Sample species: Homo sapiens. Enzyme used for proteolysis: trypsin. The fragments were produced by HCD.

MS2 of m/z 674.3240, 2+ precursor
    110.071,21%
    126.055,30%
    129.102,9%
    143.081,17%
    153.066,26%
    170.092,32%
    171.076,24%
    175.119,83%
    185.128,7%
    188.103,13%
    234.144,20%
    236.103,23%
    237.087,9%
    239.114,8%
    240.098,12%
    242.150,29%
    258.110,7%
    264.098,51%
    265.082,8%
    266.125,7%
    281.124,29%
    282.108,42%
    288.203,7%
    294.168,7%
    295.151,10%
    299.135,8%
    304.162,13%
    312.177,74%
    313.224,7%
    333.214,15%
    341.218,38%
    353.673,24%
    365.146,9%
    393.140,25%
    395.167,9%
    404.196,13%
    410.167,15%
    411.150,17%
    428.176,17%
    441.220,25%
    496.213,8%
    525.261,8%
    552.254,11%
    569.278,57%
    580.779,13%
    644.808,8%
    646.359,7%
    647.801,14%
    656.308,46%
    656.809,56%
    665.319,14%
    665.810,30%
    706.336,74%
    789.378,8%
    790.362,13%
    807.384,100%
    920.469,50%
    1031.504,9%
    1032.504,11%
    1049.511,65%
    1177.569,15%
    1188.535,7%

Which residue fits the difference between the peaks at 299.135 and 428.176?
Spacing 129.041 -> glutamate (E), residue mass 129.043.

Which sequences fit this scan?
[+42.0106]-QQELTHQEHR (99%)

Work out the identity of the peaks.
y1 = 175.12 | y2 = 312.18 | y3 = 441.22 | y4 = 569.28 | y5 = 706.34 | y5 2+ = 353.67 | y6 = 807.38 | y6 2+ = 404.20 | y7 = 920.47 | y8 = 1049.51 | y8 2+ = 525.26 | y9 = 1177.57 | b1 = 171.08 | b2 = 299.14 | b3 = 428.18 | y2-H2O = 294.17 | y2-NH3 = 295.15 | y4-NH3 = 552.25 | y6-H2O = 789.38 | y6-NH3 = 790.36 | y8-H2O = 1031.50 | y9-NH3 2+ = 580.78 | b2-H2O = 281.12 | b2-NH3 = 282.11 | b3-H2O = 410.17 | b3-NH3 = 411.15 | a1 = 143.08 | precursor-H2O 2+ = 665.32 | precursor-NH3 2+ = 665.81 | internal-TH = 239.11 | internal-QE-H2O = 240.10 | internal-QE = 258.11 | internal-HQ = 266.13 | internal-HQE = 395.17 | internal-THQE = 496.21 | immonium H = 110.07 | y8-H2O M+1 = 1032.50

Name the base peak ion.
m/z: 807.384 | Ion: y6 | Description: the last 6 residues (THQEHR), charge 1+

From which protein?
Vinculin (VCL, P18206), residues 179 to 188.

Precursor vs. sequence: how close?
Calculation gives m/z 674.3236, hence an error of +0.5 ppm.

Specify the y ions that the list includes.
y1, y2, y3, y4, y5, y6, y7, y8 and y9.